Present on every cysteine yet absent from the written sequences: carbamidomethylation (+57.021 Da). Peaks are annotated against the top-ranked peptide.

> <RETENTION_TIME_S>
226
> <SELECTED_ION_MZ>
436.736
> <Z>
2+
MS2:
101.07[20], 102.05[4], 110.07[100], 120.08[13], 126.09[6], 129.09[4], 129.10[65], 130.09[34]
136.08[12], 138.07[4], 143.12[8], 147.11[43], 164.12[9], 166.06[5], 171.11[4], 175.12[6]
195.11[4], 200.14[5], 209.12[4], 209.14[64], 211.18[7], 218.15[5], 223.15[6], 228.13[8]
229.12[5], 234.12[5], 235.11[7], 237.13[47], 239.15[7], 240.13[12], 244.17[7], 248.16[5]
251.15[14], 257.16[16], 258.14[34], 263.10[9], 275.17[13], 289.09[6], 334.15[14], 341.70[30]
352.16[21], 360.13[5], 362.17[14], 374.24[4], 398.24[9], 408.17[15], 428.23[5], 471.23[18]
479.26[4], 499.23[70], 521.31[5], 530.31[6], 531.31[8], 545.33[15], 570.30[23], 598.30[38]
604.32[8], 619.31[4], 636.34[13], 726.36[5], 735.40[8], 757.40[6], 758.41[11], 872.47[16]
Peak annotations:
147.11  y1
275.17  y2
374.24  y3
521.31  y4
636.34  y5
735.40  y6
237.13  b2
352.16  b3
499.23  b4
598.30  b5
726.36  b6
129.10  y1-H2O
130.09  y1-NH3
257.16  y2-H2O
258.14  y2-NH3
619.31  y5-NH3
334.15  b3-H2O
209.14  a2
471.23  a4
570.30  a5
428.23  prec-NH3++
872.47  prec
200.14  internal-VQ-CO
228.13  internal-VQ
235.11  internal-DF-CO
263.10  internal-DF
362.17  internal-VDF
101.07  imm. Q
110.07  imm. H
120.08  imm. F
Match: HVDFVQK
Assignment confidence: firm
Theoretical neutral mass: 871.4552 Da | Share of listed intensity explained: 74% | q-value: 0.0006 | Measured neutral mass: 871.457 Da | Residues whose order the peaks leave open: none

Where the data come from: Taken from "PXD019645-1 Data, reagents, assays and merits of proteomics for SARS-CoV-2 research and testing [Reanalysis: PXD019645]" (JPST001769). Peptides were produced with trypsin as the protease. Source instrument: Orbitrap Fusion Lumos.